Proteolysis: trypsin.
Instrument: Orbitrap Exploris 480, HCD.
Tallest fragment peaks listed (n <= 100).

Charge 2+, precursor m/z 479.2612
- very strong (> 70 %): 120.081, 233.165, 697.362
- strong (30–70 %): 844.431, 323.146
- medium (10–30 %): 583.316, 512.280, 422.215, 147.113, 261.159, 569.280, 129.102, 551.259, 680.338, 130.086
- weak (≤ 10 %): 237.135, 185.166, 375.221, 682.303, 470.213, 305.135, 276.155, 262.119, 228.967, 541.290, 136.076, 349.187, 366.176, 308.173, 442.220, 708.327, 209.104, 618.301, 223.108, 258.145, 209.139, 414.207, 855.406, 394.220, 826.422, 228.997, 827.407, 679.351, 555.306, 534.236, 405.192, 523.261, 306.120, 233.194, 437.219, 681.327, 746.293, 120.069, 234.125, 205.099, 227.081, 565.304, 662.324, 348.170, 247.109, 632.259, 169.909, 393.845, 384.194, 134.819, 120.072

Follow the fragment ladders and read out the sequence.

The precursor ion (m/z 479.2612, charge 2+) has a neutral mass of 956.508 Da.

Stepping through the y ions from the C-terminus, beginning from water plus a proton (19.018):
y1 147.113: +128.095 = K
y2 276.155: +129.042 = E
y3 375.221: +99.066 = V
y4 512.280: +137.059 = H
y5 583.316: +71.036 = A
y6 697.362: +114.046 = N
y7 844.431: +147.069 = F
Intact peptide (MH+) less the final y ion: 113.08 = L/I

LFNAHVEK is the matched peptide, and its calculated mass is 956.508 Da. These steps cannot tell L from I.

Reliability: confident, 99%
Annotation: 120.081 [Imm-F]; 129.102 [y1-H2O]; 130.086 [y1-NH3]; 147.113 [y1]; 209.104 [internal-AH]; 209.139 [internal-HV-CO]; 233.165 [a2]; 234.125 [internal-FN-CO]; 237.135 [internal-HV]; 258.145 [y2-H2O]; 261.159 [b2]; 262.119 [internal-FN]; 276.155 [y2]; 308.173 [internal-AHV]; 323.146 [internal-NAH]; 349.187 [y6(2+)]; 366.176 [internal-HVE]; 375.221 [y3]; 414.207 [y7-NH3(2+)]; 422.215 [internal-NAHV]; 470.213 [internal-FNAH]; 512.280 [y4]; 565.304 [y5-H2O]; 583.316 [y5]; 679.351 [y6-H2O]; 680.338 [y6-NH3]; 697.362 [y6]; 826.422 [y7-H2O]; 827.407 [y7-NH3]; 844.431 [y7]